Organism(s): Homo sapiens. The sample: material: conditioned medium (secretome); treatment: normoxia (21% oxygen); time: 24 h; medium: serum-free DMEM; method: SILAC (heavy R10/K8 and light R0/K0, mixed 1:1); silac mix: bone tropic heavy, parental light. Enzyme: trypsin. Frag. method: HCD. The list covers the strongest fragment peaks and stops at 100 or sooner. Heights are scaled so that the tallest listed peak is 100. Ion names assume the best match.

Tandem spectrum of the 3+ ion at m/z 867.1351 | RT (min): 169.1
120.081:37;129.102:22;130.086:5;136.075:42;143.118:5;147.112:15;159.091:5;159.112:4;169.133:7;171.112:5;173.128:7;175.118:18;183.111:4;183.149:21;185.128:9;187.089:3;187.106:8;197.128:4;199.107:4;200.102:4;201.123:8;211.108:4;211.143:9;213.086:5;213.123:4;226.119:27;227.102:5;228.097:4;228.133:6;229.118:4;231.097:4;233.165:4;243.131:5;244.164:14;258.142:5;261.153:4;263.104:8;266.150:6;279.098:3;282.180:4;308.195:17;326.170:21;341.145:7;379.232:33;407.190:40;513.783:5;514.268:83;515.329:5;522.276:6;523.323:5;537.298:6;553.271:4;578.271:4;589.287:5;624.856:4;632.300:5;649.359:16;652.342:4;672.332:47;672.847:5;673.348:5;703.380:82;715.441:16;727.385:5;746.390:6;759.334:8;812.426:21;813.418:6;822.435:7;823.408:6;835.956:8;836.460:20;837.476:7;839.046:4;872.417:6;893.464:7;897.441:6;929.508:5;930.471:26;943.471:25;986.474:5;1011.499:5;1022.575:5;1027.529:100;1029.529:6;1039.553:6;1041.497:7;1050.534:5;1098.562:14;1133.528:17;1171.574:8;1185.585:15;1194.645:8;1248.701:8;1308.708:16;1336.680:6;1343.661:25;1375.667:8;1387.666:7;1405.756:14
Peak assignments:
  159.09 immonium W
  175.12 y1
  185.13 b2
  228.13 internal GGI
  266.15 internal PPA
  282.18 internal ALP
  308.20 internal PPL
  379.23 internal APPL
  407.19 internal PPPD
  514.27 y10^2+
  523.32 b5
  632.30 internal PQPPPD
  703.38 y14^2+
  746.39 y7
  835.96 y17^2+
  893.46 y18^2+
  929.51 b9
  930.47 y9
  1027.53 y10
  1098.56 y11
  1194.65 b12
  1308.71 y13
  1405.76 y14
Peptide: LALPQPPPDPPAPPLAPPSSAWGGIR, probable
Modified residues: none
Chemical formula: C122H187N31O32
Monoisotopic mass: 2598.3958 Da
Intensity explained: 42%
Backbone bonds with an ion: 11 of 25